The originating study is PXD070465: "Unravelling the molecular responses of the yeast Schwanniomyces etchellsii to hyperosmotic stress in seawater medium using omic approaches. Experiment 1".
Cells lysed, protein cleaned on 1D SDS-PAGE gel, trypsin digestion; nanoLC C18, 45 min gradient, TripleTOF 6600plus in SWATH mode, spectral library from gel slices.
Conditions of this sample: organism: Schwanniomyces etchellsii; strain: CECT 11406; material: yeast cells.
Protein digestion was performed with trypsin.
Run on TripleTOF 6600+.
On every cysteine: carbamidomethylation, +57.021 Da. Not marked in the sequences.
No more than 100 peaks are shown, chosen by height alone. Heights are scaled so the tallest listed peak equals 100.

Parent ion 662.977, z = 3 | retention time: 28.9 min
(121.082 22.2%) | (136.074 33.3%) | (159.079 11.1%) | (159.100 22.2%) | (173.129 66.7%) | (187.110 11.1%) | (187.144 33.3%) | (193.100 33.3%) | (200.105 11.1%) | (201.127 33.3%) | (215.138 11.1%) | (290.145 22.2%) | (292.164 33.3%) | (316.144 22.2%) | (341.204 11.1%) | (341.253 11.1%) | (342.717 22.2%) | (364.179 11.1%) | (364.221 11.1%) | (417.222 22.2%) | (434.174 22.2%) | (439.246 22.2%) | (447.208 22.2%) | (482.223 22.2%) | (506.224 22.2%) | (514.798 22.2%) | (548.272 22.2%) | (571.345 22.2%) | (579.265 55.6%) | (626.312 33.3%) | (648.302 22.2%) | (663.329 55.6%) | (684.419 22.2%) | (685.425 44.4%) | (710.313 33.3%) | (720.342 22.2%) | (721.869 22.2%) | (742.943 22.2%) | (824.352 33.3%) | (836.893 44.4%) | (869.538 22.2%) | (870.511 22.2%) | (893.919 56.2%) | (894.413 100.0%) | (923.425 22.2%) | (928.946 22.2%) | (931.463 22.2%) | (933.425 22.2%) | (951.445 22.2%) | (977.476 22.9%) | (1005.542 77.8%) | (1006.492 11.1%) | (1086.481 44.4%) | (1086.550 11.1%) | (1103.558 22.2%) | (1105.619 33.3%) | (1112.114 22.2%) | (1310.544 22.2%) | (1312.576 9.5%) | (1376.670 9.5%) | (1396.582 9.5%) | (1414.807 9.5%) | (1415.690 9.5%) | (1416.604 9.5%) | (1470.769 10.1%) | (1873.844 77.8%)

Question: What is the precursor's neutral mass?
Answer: With 1.00728 as the proton mass, (m/z − 1.00728) × 3 = 1985.909 Da.

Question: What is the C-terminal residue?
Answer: R, that is, arginine.

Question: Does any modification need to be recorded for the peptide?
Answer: No.

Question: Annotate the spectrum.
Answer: y3 = 482.223 | y4 = 579.265 | y4^2 = 290.145 | y5 = 710.313 | y6 = 824.352 | y7 = 923.425 | y8 = 1086.481 | y14^2 = 893.919 | y15 = 1873.844 | b2 = 201.127 | a2 = 173.129 | immonium Y = 136.074

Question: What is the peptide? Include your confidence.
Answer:
  LSDFTISHYVNMPCFR (prob. 99%)

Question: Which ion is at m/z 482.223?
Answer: m/z 482.223 corresponds to y3, i.e. the last 3 residues (CFR), charge 1+.

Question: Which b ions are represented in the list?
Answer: b2.